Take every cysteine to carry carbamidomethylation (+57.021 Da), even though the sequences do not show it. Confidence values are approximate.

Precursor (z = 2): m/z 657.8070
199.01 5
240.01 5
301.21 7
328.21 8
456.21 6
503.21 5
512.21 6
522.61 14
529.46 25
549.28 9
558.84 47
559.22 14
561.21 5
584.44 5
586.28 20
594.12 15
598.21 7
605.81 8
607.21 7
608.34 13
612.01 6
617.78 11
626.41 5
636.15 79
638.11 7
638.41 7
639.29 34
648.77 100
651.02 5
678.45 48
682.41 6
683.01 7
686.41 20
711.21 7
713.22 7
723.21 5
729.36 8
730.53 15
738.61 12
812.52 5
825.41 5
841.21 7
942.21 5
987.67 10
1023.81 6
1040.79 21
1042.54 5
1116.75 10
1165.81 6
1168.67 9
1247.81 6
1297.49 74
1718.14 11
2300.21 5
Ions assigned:
| m/z | ion |
|---|---|
| 648.77 | precursor-H2O²⁺ |
| 558.84 | y9²⁺ |
| 1040.79 | b9 |
| 586.28 | b5 |
| 1116.75 | y9 |
| 987.67 | y8 |
| 1168.67 | b10 |
| 729.36 | y6 |
| 328.21 | b3 |
| 503.21 | y4 |
| 199.01 | b2 |
| 812.52 | b7 |
Proposed peptide: TPEEEPEVEKK [very high]
Modified residues: none
Elemental formula: C56H91N13O23
Theoretical neutral mass: 1313.6351 Da
Intensity explained: 31%
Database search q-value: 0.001
Protein: Uncharacterized protein (dnm_047790, A0A975BND6)
Residues: 205-215
Organism: Desulfonema magnum
Precursor neutral mass: 1313.599 Da

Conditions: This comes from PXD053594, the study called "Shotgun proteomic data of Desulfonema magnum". The sample derives from Desulfonema magnum str. Montpellier. The study asks how the sulfate-reducing Desulfobacteraceae family achieves its broad substrate range, using proteogenomics of six representative species grown on many substrates. This dataset holds shotgun proteomes of Desulfonema magnum cells grown with different single organic substrates (aliphatic acids and aromatic compounds), one run per substrate here. Sample conditions: material: cells; medium: 3-phenylpropanoate; extract: whole-cell lysate, in-solution tryptic digest (shotgun). Protein digestion was performed with trypsin. Instrument | Bruker Daltonics amaZon series. Fragments were measured at unit resolution, so match them within 0.5 m/z.